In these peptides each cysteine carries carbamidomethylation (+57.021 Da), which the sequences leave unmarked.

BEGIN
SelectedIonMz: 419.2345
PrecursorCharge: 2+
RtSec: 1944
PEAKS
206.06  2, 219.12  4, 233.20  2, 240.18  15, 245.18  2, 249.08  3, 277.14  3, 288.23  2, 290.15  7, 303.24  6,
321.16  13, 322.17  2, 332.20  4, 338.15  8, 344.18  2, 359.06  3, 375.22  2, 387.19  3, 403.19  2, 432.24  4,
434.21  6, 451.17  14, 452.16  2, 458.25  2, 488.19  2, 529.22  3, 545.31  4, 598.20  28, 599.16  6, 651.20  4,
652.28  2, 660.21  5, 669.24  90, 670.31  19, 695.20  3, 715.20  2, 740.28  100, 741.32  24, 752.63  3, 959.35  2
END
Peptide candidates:
1) PAAFLYR (confidence 99%)
PTMs: none; Elemental formula: C41H60N10O9; Calculated monoisotopic mass: 836.4545 Da; Matched intensity: 79%; Protein's organism: Bacillus subtilis
Annotated peaks: 338.15 y2; 451.17 y3; 598.20 y4; 669.24 y5; 740.28 y6; 240.18 b3; 387.19 b4; 321.16 y2-17; 434.21 y3-17; 452.16 y3 iso1; 599.16 y4 iso1; 670.31 y5 iso1; 741.32 y6 iso1

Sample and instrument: Sample organism: Bacillus subtilis subsp. subtilis NCIB 3610 = ATCC 6051 = DSM 10. Experimental condition: strain: NCIB 3610; material: pellicle biofilm cells; time: 32 h. The protein sample was treated with trypsin for digestion. The spectra were recorded with HCD fragmentation. Fragments were measured at unit resolution, so match them within 0.5 m/z.